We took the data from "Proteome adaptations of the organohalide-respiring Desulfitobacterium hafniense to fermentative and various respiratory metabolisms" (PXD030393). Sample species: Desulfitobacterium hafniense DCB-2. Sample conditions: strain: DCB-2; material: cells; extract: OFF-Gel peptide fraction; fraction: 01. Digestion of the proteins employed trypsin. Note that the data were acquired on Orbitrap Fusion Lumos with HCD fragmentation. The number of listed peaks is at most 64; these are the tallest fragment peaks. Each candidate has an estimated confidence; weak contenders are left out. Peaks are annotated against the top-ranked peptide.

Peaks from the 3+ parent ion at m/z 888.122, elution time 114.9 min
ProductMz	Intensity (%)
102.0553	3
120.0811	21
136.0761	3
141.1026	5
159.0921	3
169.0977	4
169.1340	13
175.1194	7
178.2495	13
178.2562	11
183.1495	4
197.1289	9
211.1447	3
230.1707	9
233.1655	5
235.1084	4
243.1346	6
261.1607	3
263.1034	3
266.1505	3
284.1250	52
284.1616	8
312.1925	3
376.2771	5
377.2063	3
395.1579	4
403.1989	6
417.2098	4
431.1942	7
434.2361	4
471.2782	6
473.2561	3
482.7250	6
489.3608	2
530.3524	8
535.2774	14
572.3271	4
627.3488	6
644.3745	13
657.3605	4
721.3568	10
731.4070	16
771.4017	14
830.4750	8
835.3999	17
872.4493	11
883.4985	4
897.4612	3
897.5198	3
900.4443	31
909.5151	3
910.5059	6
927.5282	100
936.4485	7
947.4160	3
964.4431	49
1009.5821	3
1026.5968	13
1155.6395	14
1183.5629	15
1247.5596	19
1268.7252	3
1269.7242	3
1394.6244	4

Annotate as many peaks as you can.
ion	m/z
imm E	102.0553
imm F	120.0811
int PA-CO	141.1026
imm W	159.0921
int PA	169.0977
int VP-CO	169.1340
y1	175.1194
int PI-CO	183.1495
int VP	197.1289
int PI	211.1447
tag ion	230.1707
int FL-CO	233.1655
int DF-CO	235.1084
int LE	243.1346
int FL	261.1607
int DF	263.1034
int PVS-H2O	266.1505
int PAD	284.1250
int PVS	284.1616
int PIT	312.1925
b1	377.2063
y4-NH3	417.2098
int PADF	431.1942
y4	434.2361
b3-CH4SO	471.2782
b3	535.2774
y6-NH3	627.3488
y6	644.3745
b4-CH4SO	657.3605
b4	721.3568
y7	731.4070
b5-CH4SO	771.4017
y8	830.4750
b5	835.3999
b6-CH4SO	900.4443
y9-H2O	909.5151
y9-NH3	910.5059
y9	927.5282
a6	936.4485
b6-NH3	947.4160
b6	964.4431
y10	1026.5968
y11	1155.6395
b9-CH4SO	1183.5629
b9	1247.5596
y12	1268.7252
y12 iso1	1269.7242
b10	1394.6244

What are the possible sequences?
{"[TMT6plex]-M[Oxidation]GTWNEPADFLEVPVSPITGTR": "very high"}

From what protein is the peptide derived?
4Fe-4S ferredoxin, iron-sulfur binding (Dhaf_0257, B8G0Q6), residues 341 to 362.

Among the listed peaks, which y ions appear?
y1, y4, y6, y7, y8, y9, y10, y11 and y12.

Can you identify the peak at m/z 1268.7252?
The ion y12 gives the peak at m/z 1268.7252; it corresponds to the last 12 residues (LEVPVSPITGTR), charge 1+.

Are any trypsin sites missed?
No site was missed.